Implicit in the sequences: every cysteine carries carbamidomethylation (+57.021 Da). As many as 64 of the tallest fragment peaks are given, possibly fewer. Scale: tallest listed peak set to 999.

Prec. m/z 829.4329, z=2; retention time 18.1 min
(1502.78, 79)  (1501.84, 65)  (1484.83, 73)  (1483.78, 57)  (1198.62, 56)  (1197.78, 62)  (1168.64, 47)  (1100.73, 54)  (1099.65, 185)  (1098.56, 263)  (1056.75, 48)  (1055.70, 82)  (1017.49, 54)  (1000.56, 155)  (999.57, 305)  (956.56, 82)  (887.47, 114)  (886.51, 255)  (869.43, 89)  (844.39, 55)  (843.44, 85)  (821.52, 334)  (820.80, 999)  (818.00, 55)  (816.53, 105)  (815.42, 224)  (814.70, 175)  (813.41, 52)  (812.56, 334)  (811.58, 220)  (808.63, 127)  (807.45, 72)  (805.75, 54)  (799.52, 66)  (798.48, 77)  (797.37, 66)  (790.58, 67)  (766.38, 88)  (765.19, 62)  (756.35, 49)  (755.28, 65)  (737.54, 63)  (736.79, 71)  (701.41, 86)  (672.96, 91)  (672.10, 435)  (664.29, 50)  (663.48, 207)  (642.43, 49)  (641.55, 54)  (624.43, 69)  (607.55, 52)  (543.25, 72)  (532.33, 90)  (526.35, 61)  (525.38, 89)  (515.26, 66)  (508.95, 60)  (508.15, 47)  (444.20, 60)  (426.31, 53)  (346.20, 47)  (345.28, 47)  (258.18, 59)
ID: SVEQVVLANGESNRR [confident, 99%]
Modifications: none | Chemical formula: C67H116N24O25 | Explained intensity: 51% | From protein: Uncharacterized protein (Tb08.5H5.480, Q57UJ2) | Protein positions: 1669-1683 | Species: Trypanosoma brucei | Measured neutral mass: 1656.851 Da | Order not fixed by the main ion series: S1-E3, A8-E11, S12-R14
Labelled peaks: 820.80 (p-H2O^2), 672.10 (y12^2), 999.57 (y9-NH3), 1098.56 (y10-NH3 or a11), 886.51 (y8-NH3), 815.42 (y7-NH3), 1000.56 (y9-NH3 M+1), 808.63 (b8-H2O), 887.47 (y8-NH3 M+1), 816.53 (y7-NH3 M+1), 532.33 (y4), 525.38 (b5-H2O), 701.41 (y6-NH3), 798.48 (a8), 543.25 (b5), 624.43 (b6-H2O), 755.28 (b7), 1197.78 (y11-NH3), 508.95 (y9^2), 444.20 (b4), 1483.78 (b14), 1198.62 (y11-NH3 M+1), 426.31 (b4-H2O)

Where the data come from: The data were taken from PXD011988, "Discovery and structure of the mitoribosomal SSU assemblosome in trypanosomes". Material from Trypanosoma brucei brucei TREU927 was analysed. Sample conditions: strain: TREU927; material: affinity-purified mitoribosomal small subunit assembly intermediate. Peptides were generated by digestion with trypsin. The mass spectrometer was LTQ Orbitrap Elite. Fragments were measured at unit resolution, so match them within 0.5 m/z.